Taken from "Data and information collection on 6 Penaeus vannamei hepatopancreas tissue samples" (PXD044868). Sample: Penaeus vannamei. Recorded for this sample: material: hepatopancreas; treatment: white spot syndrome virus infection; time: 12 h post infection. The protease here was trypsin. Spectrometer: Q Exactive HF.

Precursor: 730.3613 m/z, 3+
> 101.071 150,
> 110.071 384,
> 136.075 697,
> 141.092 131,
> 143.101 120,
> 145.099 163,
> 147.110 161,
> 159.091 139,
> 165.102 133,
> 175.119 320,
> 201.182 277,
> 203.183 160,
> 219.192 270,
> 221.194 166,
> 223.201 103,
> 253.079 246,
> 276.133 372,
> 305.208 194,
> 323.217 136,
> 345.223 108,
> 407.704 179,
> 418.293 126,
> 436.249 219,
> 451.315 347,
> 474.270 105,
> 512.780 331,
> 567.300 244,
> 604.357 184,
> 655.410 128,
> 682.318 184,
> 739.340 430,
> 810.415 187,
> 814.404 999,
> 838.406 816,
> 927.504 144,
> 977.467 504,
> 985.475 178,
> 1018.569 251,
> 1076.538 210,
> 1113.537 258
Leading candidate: (+304.21)-MMDGVFQVYPNEEAVR
Posterior probability: 0.99
Alternative assignments: none in contention
Modifications: an iTRAQ 8-plex tag on the N-terminus
Molecular formula: C89[13C]7H149N24[15N]O29S2
Precursor mass error: +1.0 ppm
Explained intensity: 57%
Cleavages seen: 11 of 15
Neutral mass: 2188.062 Da
Order not shown by the fragments: M2-D3, P10-E12, A14-V15
Explained peaks: Q immonium 101.071 | Y immonium 136.075 | y1 175.119 | internal FQ 276.133 | y3 345.223 | y7(2+) 407.704 | b1 436.249 | y4 474.270 | b3 682.318 | b4 739.340 | a5 810.415 | y7 814.404 | b5 838.406 | y8 977.467 | b6 985.475 | y9 1076.538 | b7 1113.537